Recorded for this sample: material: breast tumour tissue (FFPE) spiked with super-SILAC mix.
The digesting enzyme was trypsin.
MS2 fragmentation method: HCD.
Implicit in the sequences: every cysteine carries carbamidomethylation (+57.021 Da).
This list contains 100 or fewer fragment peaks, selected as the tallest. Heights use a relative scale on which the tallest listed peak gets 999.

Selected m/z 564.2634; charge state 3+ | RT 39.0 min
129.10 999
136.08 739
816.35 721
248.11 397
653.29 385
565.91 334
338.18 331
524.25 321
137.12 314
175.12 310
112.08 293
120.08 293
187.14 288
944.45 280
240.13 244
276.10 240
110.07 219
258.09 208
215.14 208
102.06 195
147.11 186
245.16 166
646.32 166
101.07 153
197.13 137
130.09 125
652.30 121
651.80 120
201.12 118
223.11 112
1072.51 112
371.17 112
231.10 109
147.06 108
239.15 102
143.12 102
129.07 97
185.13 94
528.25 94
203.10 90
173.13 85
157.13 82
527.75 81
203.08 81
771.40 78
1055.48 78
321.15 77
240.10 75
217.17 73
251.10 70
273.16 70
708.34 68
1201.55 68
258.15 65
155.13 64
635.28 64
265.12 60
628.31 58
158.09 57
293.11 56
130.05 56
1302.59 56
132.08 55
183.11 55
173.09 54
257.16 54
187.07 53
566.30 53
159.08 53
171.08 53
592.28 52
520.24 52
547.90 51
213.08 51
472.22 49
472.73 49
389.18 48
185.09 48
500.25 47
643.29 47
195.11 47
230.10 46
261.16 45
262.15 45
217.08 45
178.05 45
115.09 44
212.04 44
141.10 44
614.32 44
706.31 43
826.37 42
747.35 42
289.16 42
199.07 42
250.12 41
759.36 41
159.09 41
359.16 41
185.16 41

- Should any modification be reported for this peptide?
  Yes. The peptide carries the following: carbamylation on the N-terminus.

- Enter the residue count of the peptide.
  A total of 13 residues.

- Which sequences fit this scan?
  (carb)-MTITEQKYEGEYR - 0.99

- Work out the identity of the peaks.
  175.12 is y1, 338.18 is y2, 524.25 is y4, 653.29 is y5, 816.35 is y6, 944.45 is y7, 472.73 is y7^2, 1072.51 is y8, 1201.55 is y9, 1302.59 is y10, 651.80 is y10^2, 708.34 is y11^2, 276.10 is b2, 389.18 is b3, 158.09 is y1-NH3, 321.15 is y2-NH3, 635.28 is y5-H2O, 1055.48 is y8-NH3, 527.75 is y8-H2O^2, 528.25 is y8-NH3^2, 592.28 is y9-H2O^2, 643.29 is y10-NH3^2, 258.09 is b2-H2O, 371.17 is b3-H2O, 472.22 is b4-H2O, 147.06 is a1, 248.11 is a2, 159.08 is int EG-CO, 187.07 is int EG, 187.14 is int TI-CO, 197.13 is int TI-H2O, 203.10 is int TE-CO, 213.08 is int TE-H2O, 215.14 is int TI, 231.10 is int TE, 257.16 is int QK, 265.12 is int YE-CO, 293.11 is int YE, 359.16 is int TEQ, 101.07 is imm Q, 102.06 is imm E, 136.08 is imm Y, 652.30 is y10^2+i

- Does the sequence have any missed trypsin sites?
  Missed after K7; count 1.

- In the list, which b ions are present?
  b2 and b3.